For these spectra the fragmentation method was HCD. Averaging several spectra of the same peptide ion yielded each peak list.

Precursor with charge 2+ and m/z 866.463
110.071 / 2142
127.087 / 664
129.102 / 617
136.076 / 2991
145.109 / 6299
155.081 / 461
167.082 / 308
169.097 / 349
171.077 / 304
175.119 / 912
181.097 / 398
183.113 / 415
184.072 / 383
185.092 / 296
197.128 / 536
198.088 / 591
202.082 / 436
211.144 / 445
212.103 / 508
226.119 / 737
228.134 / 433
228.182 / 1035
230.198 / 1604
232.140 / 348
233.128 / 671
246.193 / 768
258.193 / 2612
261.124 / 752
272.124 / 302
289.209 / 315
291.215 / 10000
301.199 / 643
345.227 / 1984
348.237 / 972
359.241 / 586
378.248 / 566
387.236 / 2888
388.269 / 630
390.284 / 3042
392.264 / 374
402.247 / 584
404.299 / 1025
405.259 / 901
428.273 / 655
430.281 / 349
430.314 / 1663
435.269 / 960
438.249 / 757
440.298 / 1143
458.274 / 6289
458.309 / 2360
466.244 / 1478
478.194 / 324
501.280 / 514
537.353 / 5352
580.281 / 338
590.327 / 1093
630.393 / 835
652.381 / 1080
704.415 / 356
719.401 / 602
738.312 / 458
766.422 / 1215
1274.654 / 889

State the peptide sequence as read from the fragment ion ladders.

For precursor m/z 866.463 and charge 2+: neutral mass 1730.911 Da.

The y series is read from the C-terminus and starts from water plus a proton (19.018):
y1 291.215: +272.197 = K(+144.10)
y2 390.284: +99.069 = V
y3 537.353: +147.069 = F
y4 652.381: +115.028 = D
y5 766.422: +114.041 = N
y ion 1274.654: +508.232 = an open gap
From the last y ion to the whole peptide (MH+): 457.26 = an open gap

b series, N-terminal residue first, counted from a proton (1.007):
b1 258.193: +257.186 = L/I with the terminal +144.10
b2 387.236: +129.043 = E
b3 458.274: +71.038 = A

What the steps support is (+144.10)-LEA[508.232]NDFVK(+144.10); they leave the rest open. Mass does not tell L from I, so L stands for either.

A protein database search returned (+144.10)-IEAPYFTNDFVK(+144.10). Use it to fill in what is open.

- PYFT: calculated 508.232, observed 508.232
Whole peptide: calculated 1730.912 Da, measured 1730.911.

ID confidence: 0.99
Peak annotations:
  291.215 y1
  390.284 y2
  537.353 y3
  652.381 y4
  766.422 y5
  1274.654 y9
  258.193 b1
  387.236 b2
  458.274 b3
  230.198 a1
  359.241 a2
  430.281 a3
  169.097 int. AP
  233.128 int. PY-CO
  261.124 int. PY
  478.194 int. FTND
  738.312 int. PYFTND
  136.076 Imm-Y
  145.109 whole tag